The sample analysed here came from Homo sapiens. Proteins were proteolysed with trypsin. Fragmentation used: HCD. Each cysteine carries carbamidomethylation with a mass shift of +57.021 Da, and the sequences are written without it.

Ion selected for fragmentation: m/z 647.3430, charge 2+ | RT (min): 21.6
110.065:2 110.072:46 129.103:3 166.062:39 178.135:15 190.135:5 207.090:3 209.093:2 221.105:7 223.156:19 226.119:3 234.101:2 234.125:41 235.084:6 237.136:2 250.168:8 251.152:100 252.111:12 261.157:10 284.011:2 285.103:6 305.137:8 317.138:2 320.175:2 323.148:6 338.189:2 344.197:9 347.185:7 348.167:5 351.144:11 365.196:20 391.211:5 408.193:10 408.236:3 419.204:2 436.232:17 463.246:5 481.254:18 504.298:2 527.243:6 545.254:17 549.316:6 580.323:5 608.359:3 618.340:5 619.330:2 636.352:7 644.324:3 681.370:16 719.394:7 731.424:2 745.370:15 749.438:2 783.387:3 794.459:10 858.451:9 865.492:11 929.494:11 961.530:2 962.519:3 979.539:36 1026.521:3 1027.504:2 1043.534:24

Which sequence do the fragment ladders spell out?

The precursor ion at m/z 647.3430 carries charge 2+, so its neutral mass is 1292.671 Da.

y ladder (C-terminus first), start = water + proton (19.018):
y2 261.157: +242.139 = possibly E + L/I, or K + N (order not shown)
y3 408.193: +147.036 = M(+15.99)
y4 545.254: +137.061 = H
y5 644.324: +99.070 = V
y6 745.370: +101.046 = T
y7 858.451: +113.081 = L/I
y8 929.494: +71.043 = A
y9 1043.534: +114.040 = N
What is left from the last y ion to MH+: 250.14 = possibly H + L/I (order not shown)

b fragments, read from the N-terminus, starting with one proton (1.007):
b2 251.152: +250.145 = possibly H + L/I (order not shown)
b3 365.196: +114.044 = N
b4 436.232: +71.036 = A
b5 549.316: +113.084 = L/I
b7 749.438: +200.122 = possibly L/I + S, or T + V (order not shown)

That gives [250.145]NALTVHM[+15.9949][242.139]; these steps do not settle the rest. L is written for L/I.

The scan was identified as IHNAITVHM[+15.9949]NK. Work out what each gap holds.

250.145: IH, 250.143 by calculation
242.139: NK, 242.138 by calculation
Whole peptide: calculated 1292.666 Da, measured 1292.671.

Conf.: confident
Interpreted peaks:
261.16: y2 +NK
408.19: y3 +M[+15.9949]
545.25: y4 +H
644.32: y5 +V
745.37: y6 +T
858.45: y7 +I
929.49: y8 +A
1043.53: y9 +N
251.15: b2 +IH
365.20: b3 +N
436.23: b4 +A
549.32: b5 +I
749.44: b7 +TV
129.10: y1-H2O
344.20: y3-CH4SO
481.25: y4-CH4SO
527.24: y4-H2O
580.32: y5-CH4SO
681.37: y6-CH4SO
794.46: y7-CH4SO
865.49: y8-CH4SO
979.54: y9-CH4SO
1026.52: y9-NH3
347.19: b3-H2O
348.17: b3-NH3
419.20: b4-NH3
731.42: b7-H2O
223.16: a2
408.24: a4
237.14: internal VH
252.11: internal HN
285.10: internal HM[+15.9949]
323.15: internal HNA
110.07: immonium H